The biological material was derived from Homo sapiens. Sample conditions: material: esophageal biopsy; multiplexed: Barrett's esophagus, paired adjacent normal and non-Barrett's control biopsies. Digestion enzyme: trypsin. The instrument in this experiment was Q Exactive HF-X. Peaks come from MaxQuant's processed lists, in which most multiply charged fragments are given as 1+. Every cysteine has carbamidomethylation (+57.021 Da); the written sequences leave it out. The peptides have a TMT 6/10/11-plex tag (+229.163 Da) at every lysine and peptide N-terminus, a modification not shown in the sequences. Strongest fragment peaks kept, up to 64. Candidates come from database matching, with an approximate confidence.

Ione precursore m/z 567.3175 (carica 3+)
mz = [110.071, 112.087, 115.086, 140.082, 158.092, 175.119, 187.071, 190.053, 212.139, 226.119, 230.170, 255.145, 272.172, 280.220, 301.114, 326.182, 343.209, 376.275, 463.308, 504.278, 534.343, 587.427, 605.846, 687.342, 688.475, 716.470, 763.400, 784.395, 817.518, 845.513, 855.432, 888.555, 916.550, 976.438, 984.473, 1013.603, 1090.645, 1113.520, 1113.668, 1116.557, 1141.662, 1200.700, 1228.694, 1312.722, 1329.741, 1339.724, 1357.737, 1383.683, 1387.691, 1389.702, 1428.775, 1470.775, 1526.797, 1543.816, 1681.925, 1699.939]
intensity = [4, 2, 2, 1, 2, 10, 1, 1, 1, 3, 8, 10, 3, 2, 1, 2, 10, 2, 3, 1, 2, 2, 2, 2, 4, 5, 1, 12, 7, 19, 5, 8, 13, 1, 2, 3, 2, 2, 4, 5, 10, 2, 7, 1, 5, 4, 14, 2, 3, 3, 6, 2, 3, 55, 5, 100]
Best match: KEEAPQSEAPR (0.99)
Modified residues: only the fixed ones | Molecular formula: C67[13C]8H124N18[15N]2O24 | Precursor error: +0.0 ppm | Cleavages seen: 10 of 10 | Protein: Protein ITPRID2 (ITPRID2, P28290) | Protein positions: 809-819 | Neutral mass: 1698.931 Da | Stretches of unproven order: none
Identified fragments: 175.119 [y1], 272.172 [y2], 343.209 [y3], 687.342 [y6], 784.395 [y7], 855.432 [y8], 984.473 [y9], 1113.520 [y10], 587.427 [b1], 716.470 [b2], 845.513 [b3], 916.550 [b4], 1013.603 [b5], 1141.662 [b6], 1228.694 [b7], 1357.737 [b8], 1428.775 [b9], 158.092 [y1-NH3], 255.145 [y2-NH3], 326.182 [y3-NH3], 605.846 [b7-H2O(2+)], 1339.724 [b8-H2O], 688.475 [a2], 817.518 [a3], 888.555 [a4], 1113.668 [a6], 1200.700 [a7], 1329.741 [a8], 1699.939 [precursor], 112.087 [R-NH3 immonium], 230.170 [tag ion]